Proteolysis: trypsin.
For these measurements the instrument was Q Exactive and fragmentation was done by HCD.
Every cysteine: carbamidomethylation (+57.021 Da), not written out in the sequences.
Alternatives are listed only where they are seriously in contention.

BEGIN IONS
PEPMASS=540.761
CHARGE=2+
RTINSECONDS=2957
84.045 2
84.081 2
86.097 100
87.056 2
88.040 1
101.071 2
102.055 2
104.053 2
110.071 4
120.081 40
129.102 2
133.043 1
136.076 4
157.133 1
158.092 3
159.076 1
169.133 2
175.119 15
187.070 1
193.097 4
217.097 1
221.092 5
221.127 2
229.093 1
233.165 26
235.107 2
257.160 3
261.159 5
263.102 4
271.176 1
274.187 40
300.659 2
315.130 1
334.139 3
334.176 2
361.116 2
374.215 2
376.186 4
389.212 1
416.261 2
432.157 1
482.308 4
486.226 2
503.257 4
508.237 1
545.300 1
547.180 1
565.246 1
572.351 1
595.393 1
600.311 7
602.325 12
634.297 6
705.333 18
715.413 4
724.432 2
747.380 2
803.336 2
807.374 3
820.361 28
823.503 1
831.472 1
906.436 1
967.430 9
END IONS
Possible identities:
1. IFDAMNDVR - 99%
Molecular formula: C46H73N13O15S | Calculated monoisotopic mass: 1079.5070 Da | Explained intensity: 78% | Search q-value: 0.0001
Assigned peaks:
- L/I immonium, 86.10
- N immonium, 87.06
- D immonium, 88.04
- M immonium, 104.05
- F immonium, 120.08
- y1-NH3, 158.09
- int. DA-CO, 159.08
- y1, 175.12
- int. DA, 187.07
- a2, 233.17
- int. FD-CO, 235.11
- y2-NH3, 257.16
- b2, 261.16
- int. FD, 263.10
- y2, 274.19
- int. FDA, 334.14
- int. MND, 361.12
- b3, 376.19
- y3, 389.21
- int. DAMN, 432.16
- y4-NH3, 486.23
- y4, 503.26
- y5, 634.30
- y6, 705.33
- y7-NH3, 803.34
- y7, 820.36
- y8, 967.43